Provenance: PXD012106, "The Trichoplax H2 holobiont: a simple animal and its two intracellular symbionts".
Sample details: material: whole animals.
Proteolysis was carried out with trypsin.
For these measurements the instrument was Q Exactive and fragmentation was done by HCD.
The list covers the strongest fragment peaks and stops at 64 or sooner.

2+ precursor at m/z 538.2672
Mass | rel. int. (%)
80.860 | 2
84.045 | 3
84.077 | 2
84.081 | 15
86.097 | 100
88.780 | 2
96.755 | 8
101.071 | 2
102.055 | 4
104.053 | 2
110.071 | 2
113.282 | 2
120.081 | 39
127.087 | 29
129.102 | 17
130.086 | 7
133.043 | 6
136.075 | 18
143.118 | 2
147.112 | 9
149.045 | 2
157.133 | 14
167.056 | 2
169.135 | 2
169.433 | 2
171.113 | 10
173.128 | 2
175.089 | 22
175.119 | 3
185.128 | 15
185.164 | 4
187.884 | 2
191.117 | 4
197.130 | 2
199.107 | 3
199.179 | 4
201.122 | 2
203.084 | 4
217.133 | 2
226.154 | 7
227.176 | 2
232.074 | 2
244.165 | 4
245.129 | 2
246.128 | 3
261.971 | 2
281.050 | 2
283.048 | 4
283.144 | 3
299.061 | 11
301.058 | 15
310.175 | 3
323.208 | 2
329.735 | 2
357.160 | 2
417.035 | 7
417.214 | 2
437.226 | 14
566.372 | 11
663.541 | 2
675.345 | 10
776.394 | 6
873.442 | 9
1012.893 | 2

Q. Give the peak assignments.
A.
y1: 147.11
y2: 310.18
y5: 675.35
y6: 776.39
y7: 873.44
y7²⁺: 437.23
b2: 203.08
y1-H2O: 129.10
y1-NH3: 130.09
a2: 175.09
int. PTFA: 417.21
K-NH3 immonium: 84.08
M immonium: 104.05
F immonium: 120.08
Y immonium: 136.08

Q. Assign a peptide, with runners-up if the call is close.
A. AMPTFAFYK 0.99

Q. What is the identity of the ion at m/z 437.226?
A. That peak, m/z 437.226, is y7²⁺: the last 7 residues (PTFAFYK), charge 2+.

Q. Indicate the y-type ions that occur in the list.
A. y1, y2, y5, y6 and y7.

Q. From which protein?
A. Thioredoxin (TRIADDRAFT_64378, B3SC05, Trichoplax adhaerens), residues 75 to 83.